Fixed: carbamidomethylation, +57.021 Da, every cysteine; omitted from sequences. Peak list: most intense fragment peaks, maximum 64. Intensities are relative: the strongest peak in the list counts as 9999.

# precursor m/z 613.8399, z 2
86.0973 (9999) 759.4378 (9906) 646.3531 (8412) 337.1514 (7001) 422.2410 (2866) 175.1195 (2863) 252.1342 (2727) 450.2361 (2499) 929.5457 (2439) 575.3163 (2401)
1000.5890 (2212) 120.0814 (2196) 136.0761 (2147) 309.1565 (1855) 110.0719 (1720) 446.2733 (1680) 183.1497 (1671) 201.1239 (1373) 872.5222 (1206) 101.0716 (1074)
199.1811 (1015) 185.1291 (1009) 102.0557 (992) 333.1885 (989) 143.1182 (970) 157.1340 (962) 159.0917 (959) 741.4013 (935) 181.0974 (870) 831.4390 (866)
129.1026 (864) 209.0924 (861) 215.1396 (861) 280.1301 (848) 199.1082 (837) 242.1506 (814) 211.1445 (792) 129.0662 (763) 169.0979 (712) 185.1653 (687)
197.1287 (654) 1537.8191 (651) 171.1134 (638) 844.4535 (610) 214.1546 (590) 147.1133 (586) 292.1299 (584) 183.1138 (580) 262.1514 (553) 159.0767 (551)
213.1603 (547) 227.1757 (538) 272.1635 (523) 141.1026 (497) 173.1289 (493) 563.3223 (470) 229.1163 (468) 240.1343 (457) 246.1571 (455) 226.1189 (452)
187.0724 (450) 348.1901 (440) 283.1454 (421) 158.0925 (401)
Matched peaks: imm. L/I at 86.0973 | internal-AG-CO at 101.0716 | a1 at 102.0557 | internal-AG at 129.0662 | internal-PA-CO at 141.1026 | internal-GL-CO at 143.1182 | internal-LA-CO at 157.1340 | y1-NH3 at 158.0925 | internal-SA at 159.0767 | internal-PA at 169.0979 | internal-GL at 171.1134 | internal-LS-CO at 173.1289 | y1 at 175.1195 | internal-LS-H2O at 183.1138 | internal-LA at 185.1291 | a2 at 199.1082 | internal-LL-CO at 199.1811 | internal-LS at 201.1239 | b2-H2O at 209.0924 | internal-PAG at 226.1189 | internal-LL at 227.1757 | internal-AGL at 242.1506 | y2 at 246.1571 | internal-LSA at 272.1635 | b3-H2O at 280.1301 | y3 at 333.1885 | b4-H2O at 337.1514 | y4 at 446.2733 | b5-H2O at 450.2361 | b6-H2O at 563.3223 | y5 at 575.3163 | y6 at 646.3531 | y7 at 759.4378 | y8 at 872.5222 | y9 at 929.5457 | y10 at 1000.5890
Candidate: EPAGLLAELSAR
P(correct): 0.99
Competing matches: none close
PTMs: none
Molecular formula: C53H91N15O18
Backbone bonds with an ion: 10 of 11
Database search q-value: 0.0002
From protein: Response regulator PleD (pleD1, A0ABY3Z258)
Taxon: Streptomyces rimosus
Neutral mass: 1225.665 Da
Stretches of unproven order: E1-P2

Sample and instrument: The sample derives from Streptomyces rimosus subsp. rimosus. The digesting enzyme was trypsin. The instrument in this experiment was Q Exactive HF. Peaks come from MaxQuant's processed lists, in which most multiply charged fragments are given as 1+.